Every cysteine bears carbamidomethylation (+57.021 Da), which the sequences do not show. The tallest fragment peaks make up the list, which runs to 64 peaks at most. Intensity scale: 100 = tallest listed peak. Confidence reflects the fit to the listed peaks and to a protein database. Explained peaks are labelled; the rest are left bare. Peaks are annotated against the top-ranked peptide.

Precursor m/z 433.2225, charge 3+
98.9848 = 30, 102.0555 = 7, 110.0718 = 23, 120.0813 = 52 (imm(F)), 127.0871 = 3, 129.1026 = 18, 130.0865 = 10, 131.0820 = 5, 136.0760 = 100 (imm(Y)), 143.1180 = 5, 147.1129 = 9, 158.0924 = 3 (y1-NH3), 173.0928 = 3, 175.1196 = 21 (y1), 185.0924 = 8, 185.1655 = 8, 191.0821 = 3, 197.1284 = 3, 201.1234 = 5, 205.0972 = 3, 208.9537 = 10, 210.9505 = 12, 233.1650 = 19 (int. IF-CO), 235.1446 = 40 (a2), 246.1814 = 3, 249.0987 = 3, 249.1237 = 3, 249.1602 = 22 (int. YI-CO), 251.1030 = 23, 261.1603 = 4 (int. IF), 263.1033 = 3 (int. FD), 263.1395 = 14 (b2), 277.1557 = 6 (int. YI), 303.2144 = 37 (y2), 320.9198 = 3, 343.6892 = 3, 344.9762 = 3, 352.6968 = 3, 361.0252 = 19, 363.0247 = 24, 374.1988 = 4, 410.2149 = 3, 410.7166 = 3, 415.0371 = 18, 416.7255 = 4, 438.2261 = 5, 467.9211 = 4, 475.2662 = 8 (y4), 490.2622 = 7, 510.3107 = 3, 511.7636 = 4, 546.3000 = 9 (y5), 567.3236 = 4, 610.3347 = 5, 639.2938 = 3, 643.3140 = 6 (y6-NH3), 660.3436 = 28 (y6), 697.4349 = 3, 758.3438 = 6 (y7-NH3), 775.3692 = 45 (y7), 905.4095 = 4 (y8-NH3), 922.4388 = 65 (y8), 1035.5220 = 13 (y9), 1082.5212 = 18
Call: VYIFDNAGDKR (99%)
Mods: none; Monoisotopic mass: 1296.6463 Da; Precursor mass error: -0.4 ppm; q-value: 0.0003; Measured neutral mass: 1296.646 Da; Residues the ladder does not order: V1-Y2, G8-D9

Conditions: The specimen is from Enterobacter cloacae. Enzymatic digestion was performed using trypsin. Measured on Q Exactive Plus. Fragments with a clear isotope pattern were recalculated as singly charged ions.